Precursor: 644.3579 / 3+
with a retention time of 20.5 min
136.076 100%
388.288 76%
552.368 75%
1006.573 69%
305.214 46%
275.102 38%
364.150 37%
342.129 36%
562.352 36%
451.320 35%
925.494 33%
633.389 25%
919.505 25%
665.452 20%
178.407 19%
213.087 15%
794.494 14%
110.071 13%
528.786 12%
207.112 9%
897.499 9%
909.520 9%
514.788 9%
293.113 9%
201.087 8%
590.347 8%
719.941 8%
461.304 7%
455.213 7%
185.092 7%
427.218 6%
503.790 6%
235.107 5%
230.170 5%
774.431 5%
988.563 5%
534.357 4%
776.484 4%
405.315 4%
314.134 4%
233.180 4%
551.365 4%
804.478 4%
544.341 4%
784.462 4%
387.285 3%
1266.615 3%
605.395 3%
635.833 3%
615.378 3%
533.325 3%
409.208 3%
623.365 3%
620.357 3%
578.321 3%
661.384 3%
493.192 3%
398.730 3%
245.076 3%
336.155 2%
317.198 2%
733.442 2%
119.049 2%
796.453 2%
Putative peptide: [Acetyl]-SYAEK[TMTpro]PDEITK[TMTpro] (confidence 0.99)
Elemental formula: C74[13C]14H141N15[15N]4O28
Calculated mass: 1930.0545 Da
Intensity explained: 75%
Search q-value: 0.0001
From protein: Glucose-induced degradation protein 8 homolog (GID8, Q9NWU2)
Position in protein: 2-12
Organism: Homo sapiens
Order not shown by the fragments: S1-Y2
Labelled peaks:
136.076 100% imm(Y)
388.288 76% ?
552.368 75% y(2)
1006.573 69% y(6)
305.214 46% intact tag
275.102 38% b(2)-H2O
364.150 37% b(3)
342.129 36% internal PDE
562.352 36% internal EK[TMTpro]
451.320 35% y(1)
925.494 33% b(5)
633.389 25% internal AEK[TMTpro]
919.505 25% ?
665.452 20% y(3)
178.407 19% ?
213.087 15% internal PD
794.494 14% y(4)
110.071 13% ?
528.786 12% ?
207.112 9% internal YA-CO
897.499 9% a(5)
909.520 9% y(5)
514.788 9% ?
293.113 9% b(2)
201.087 8% internal AE
590.347 8% ?
719.941 8% y(7)(2+)
461.304 7% ?
455.213 7% internal PDEI
185.092 7% internal PD-CO
427.218 6% ?
503.790 6% y(6)(2+)
235.107 5% internal YA
230.170 5% ?
774.431 5% internal EK[TMTpro]PD
988.563 5% y(6)-H2O
534.357 4% y(2)-H2O
776.484 4% y(4)-H2O
405.315 4% ?
314.134 4% ?
233.180 4% ?
551.365 4% ?
804.478 4% ?
544.341 4% internal EK[TMTpro]-H2O
784.462 4% y(8)(2+)
387.285 3% ?
1266.615 3% b(8)
605.395 3% ?
635.833 3% ?
615.378 3% internal AEK[TMTpro]-H2O
533.325 3% ?
409.208 3% ?
623.365 3% ?
620.357 3% ?
578.321 3% ?
661.384 3% ?
493.192 3% b(4)
398.730 3% ?
245.076 3% internal DE
336.155 2% a(3)
317.198 2% ?
733.442 2% ?
119.049 2% ?
796.453 2% internal YAEK[TMTpro]

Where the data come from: Source species: Homo sapiens. The study tests whether degrading MDM2 (KTX-049, KT-253) activates p53 more potently than inhibiting it (DS-3032) in Merkel cell carcinoma. In this dataset, virus-positive MCC cell lines MKL-1 and WaGa were treated in triplicate with DMSO, KTX-049 or DS-3032 for 1 or 24 h. Their proteomes were profiled by TMT multiplexing, with each run being one fraction of a cell-line plex. Enzymatic digestion was performed using trypsin. MS instrument: Orbitrap Fusion Lumos | fragmentation: HCD.